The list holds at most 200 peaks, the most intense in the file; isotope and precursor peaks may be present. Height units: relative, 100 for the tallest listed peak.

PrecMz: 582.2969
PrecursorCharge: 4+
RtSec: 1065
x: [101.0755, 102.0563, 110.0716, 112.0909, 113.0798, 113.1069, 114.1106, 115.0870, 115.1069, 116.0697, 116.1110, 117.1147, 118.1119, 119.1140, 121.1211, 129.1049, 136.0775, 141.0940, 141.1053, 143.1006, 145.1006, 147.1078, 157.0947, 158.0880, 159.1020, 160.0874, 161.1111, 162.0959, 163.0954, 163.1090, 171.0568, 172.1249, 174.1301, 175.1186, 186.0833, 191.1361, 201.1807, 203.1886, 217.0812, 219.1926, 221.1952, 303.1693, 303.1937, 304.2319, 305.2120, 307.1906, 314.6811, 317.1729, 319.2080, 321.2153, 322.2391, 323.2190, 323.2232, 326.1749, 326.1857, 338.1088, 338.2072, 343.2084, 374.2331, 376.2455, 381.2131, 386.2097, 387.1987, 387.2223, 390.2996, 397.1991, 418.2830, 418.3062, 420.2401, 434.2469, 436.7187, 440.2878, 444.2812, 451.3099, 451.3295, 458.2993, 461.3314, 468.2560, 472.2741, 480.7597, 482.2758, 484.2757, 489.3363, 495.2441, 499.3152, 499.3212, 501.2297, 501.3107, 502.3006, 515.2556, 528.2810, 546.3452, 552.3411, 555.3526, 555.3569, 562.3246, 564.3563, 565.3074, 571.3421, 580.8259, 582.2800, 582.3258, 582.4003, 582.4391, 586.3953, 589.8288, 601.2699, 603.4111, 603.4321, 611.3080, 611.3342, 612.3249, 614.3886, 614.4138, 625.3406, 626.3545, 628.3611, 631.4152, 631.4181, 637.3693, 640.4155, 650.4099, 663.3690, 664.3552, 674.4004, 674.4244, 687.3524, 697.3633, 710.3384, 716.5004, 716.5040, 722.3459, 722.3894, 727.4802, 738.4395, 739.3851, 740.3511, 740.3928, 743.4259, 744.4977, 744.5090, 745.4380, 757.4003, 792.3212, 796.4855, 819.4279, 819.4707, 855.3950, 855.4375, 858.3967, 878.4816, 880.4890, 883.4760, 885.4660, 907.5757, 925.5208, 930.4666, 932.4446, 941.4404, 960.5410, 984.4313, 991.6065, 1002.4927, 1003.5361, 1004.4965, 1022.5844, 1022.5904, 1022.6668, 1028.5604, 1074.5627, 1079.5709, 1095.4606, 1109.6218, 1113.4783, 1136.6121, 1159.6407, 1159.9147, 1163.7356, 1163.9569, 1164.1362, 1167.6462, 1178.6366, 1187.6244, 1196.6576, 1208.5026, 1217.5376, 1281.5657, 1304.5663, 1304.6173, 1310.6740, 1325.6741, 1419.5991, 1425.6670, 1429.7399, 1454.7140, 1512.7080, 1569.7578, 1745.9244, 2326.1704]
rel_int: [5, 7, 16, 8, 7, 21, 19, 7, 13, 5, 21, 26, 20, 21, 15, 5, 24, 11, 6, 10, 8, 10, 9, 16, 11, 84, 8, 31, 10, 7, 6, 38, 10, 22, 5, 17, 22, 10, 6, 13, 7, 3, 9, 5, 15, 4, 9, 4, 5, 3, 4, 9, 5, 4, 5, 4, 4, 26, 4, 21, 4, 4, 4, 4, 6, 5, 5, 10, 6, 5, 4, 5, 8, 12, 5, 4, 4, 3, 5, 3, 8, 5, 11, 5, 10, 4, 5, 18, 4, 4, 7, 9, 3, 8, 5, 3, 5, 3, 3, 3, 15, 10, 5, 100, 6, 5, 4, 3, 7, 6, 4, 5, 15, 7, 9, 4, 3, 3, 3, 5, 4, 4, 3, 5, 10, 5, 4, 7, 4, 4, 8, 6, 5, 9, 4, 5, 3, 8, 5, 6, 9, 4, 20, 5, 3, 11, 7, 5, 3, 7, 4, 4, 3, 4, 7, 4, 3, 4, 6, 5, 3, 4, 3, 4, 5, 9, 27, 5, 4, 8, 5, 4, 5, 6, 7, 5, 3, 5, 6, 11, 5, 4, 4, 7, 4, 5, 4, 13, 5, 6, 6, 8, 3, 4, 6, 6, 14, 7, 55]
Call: [iTRAQ8plex]-RGLLYDSSEEDEERPAR (99%)
Mods: an iTRAQ 8-plex tag on the N-terminus; Calculated monoisotopic mass: 2325.1504 Da; Matched intensity: 30%; Bond coverage: 13 of 16; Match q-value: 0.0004; Organism: Mus musculus; Precursor neutral mass: 2325.158 Da
Fragment annotation:
m/z 102.0563: Imm-E
m/z 113.1069: reporter
m/z 114.1106: reporter
m/z 115.1069: reporter
m/z 116.1110: reporter
m/z 117.1147: reporter
m/z 118.1119: reporter
m/z 119.1140: reporter
m/z 121.1211: reporter
m/z 136.0775: Imm-Y
m/z 175.1186: y1
m/z 305.2120: tag ion
m/z 314.6811: y5++
m/z 326.1857: y3-NH3
m/z 343.2084: y3
m/z 436.7187: y7++
m/z 482.2758: y4-NH3
m/z 499.3152: y4
m/z 501.2297: y8++
m/z 501.3107: b2-NH3
m/z 589.8288: b8-H2O++
m/z 603.4321: a3
m/z 611.3342: y5-NH3
m/z 614.3886: b3-NH3
m/z 628.3611: y5
m/z 631.4181: b3
m/z 716.5040: a4
m/z 727.4802: b4-NH3
m/z 739.3851: y6-H2O
m/z 744.5090: b4
m/z 757.4003: y6
m/z 855.3950: y7-NH3
m/z 907.5757: b5
m/z 984.4313: y8-NH3
m/z 1022.5904: b6
m/z 1109.6218: b7
m/z 1113.4783: y9-NH3
m/z 1178.6366: b8-H2O
m/z 1196.6576: b8
m/z 1217.5376: y10
m/z 1304.5663: y11
m/z 1325.6741: b9
m/z 1419.5991: y12
m/z 1454.7140: b10
m/z 1569.7578: b11

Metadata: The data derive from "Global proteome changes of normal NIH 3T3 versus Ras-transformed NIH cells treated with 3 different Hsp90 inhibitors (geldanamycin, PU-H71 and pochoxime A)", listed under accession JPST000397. Sample origin: Mus musculus. Conditions of this sample: material: cultured fibroblast cells; time: 24 h treatment; medium: DMEM with 10% fetal bovine serum; mixed in run: normal NIH-3T3 and Ras-transformed NIH-3T3 cells treated with vehicle (DMSO), geldanamycin, PU-H71 or pochoxime A. The enzyme used for digestion was trypsin. The instrument was TripleTOF 5600.